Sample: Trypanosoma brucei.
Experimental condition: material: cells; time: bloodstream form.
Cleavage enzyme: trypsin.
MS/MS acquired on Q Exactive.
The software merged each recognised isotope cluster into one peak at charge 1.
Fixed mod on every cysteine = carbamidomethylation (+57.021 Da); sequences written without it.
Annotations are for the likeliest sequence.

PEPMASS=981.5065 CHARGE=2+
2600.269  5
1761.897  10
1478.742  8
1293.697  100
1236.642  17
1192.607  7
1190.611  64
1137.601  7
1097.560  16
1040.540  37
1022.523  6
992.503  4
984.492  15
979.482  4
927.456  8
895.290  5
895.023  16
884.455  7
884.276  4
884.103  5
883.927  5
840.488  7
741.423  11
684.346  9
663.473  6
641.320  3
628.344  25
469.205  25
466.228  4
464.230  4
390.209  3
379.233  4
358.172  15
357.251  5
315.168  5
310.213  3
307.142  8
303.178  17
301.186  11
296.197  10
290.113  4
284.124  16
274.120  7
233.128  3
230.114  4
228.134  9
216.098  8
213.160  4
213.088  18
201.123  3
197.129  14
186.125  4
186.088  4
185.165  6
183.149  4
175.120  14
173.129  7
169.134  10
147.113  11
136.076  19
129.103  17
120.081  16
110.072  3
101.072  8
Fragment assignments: y1 175.120, y2 303.178, y3 390.209, y5 684.346, y8 984.492, y11 1293.697, y16 1761.897, b2 201.123, b5-H2O 466.228, a2 173.129, internal-PDA 284.124, internal-PVL 310.213, internal-LNS 315.168, internal-PDAGQ 469.205, Imm-Q 101.072, Imm-F 120.081
Candidate peptides: {"SLPDAGQPVLNSVFFSQR": "90%"}
PTMs: none
Chemical formula: C88H136N24O27
Calculated mass: 1961.0007 Da
Error: -1.1 ppm
Share of listed intensity explained: 35%
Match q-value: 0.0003
Neutral mass: 1960.998 Da
Residues whose order the peaks leave open: S1-L2, P3-Q7, P8-L10, N11-V13